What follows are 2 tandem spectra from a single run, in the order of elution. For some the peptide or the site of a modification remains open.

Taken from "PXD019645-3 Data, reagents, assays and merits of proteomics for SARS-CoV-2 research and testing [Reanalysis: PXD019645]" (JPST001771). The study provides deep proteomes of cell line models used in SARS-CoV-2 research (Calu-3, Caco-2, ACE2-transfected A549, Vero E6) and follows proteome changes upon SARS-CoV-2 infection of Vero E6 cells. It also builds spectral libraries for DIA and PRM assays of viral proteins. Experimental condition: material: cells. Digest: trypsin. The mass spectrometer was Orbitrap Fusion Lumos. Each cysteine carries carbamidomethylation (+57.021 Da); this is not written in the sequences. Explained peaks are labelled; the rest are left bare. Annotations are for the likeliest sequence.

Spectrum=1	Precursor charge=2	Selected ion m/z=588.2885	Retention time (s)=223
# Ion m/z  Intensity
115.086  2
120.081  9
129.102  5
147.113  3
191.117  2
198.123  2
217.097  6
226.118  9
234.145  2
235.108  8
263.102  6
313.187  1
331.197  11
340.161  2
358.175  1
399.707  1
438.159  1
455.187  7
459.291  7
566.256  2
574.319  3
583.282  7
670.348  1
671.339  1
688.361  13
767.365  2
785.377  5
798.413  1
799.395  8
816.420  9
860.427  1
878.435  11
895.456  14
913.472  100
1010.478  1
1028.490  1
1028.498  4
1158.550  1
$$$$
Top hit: unidentified

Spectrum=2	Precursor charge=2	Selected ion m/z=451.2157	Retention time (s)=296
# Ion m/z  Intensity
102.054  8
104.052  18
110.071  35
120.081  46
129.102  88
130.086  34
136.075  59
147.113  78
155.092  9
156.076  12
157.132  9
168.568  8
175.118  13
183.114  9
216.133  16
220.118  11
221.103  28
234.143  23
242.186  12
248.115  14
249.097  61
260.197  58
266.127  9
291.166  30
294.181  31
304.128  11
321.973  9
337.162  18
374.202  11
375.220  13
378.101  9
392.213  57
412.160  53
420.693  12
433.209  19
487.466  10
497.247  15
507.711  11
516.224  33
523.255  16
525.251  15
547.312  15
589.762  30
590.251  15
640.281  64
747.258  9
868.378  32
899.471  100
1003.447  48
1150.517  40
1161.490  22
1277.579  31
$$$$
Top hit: none found